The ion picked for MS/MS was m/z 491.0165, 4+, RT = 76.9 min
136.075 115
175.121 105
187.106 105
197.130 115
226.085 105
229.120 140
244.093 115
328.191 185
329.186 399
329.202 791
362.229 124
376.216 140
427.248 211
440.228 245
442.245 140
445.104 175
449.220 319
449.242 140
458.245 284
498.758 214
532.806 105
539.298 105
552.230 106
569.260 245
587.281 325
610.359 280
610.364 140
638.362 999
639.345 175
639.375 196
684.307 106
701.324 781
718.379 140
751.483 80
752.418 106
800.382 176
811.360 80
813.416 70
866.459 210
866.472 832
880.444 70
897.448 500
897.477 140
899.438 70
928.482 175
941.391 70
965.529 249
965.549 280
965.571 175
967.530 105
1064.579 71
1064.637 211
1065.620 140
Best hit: IRDGPVLDVVPVNEEPGR (99%)
Formula: C85H141N25O28
Mass error: -0.5 ppm
Matched intensity: 52%
Backbone bonds with an ion: 11 of 17
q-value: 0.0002
Residues whose order the peaks leave open: I1-G4, L7-D8, E15-G17
Peak identities:
y1 175.121
y5 587.281
y6 701.324
y7 800.382
y8 897.448
y8^2+ 449.220
y9^2+ 498.758
b4 442.245
b5 539.298
b6 638.362
b8 866.472
b9 965.549
b10^2+ 532.806
b14^2+ 752.418
y4-H2O 440.228
y5-H2O 569.260
y6-NH3 684.307
int. PV 197.130
int. NE-H2O 226.085
int. LD 229.120
int. NE 244.093

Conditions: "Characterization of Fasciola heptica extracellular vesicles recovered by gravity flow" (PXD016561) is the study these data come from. The sample was sourced from Fasciola hepatica. Recorded for this sample: material: extracellular vesicles from excretory-secretory products; time: adult stage, 5 h culture; extract: gravity flow dialysis isolation. The protease used was trypsin.